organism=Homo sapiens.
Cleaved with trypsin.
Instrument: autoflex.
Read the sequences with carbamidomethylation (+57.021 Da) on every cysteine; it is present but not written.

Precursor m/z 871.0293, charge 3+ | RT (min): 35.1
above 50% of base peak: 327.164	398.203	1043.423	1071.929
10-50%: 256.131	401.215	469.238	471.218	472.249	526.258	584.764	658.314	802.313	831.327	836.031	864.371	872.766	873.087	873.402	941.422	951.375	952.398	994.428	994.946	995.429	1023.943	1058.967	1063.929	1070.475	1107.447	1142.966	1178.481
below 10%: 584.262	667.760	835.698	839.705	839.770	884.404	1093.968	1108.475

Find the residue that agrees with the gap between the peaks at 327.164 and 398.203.
The peaks are 71.039 apart, matching alanine (A) with residue mass 71.037.

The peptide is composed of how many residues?
Length: 28 residues.

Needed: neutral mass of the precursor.
Using (m/z − 1.00728) × 3, the mass is 2610.066 Da.

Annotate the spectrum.
  401.215 y3 +PER
  472.249 y4 +A
  658.314 y6 +GE
  884.404 y8 +PE
  941.422 y9 +G
  471.218 y9++
  1070.475 y10 +E
  584.262 y11++ +P
  667.760 y12++ +S[+79.9663]
  802.313 y15++ +PGD
  951.375 y19++
  1043.423 y21++ +PS
  1071.929 y22++ +G
  1107.447 y23++ +A
  1142.966 y24++ +A
  1178.481 y25++ +A
  256.131 b3 +[+42.0106]-AAA
  327.164 b4 +A
  398.203 b5 +A
  469.238 b6 +A
  526.258 b7 +G
  994.428 y21-H3PO4++
  1093.968 y24-H3PO4++

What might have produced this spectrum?
1. [+42.0106]-AAAAAAGPSPGSGPGDS[+79.9663]PEGPEGEAPER	secure, 98%

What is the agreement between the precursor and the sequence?
-8.1 ppm, based on a calculated m/z of 871.0363.

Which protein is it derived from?
Vacuolar protein sorting-associated protein 51 homolog (VPS51, Q9UID3), residues 2 to 29.

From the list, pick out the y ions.
y3, y4, y6, y8, y9, y10, y11, y12, y15, y19, y21, y22, y23, y24 and y25.

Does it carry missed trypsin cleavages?
Missed sites: 0.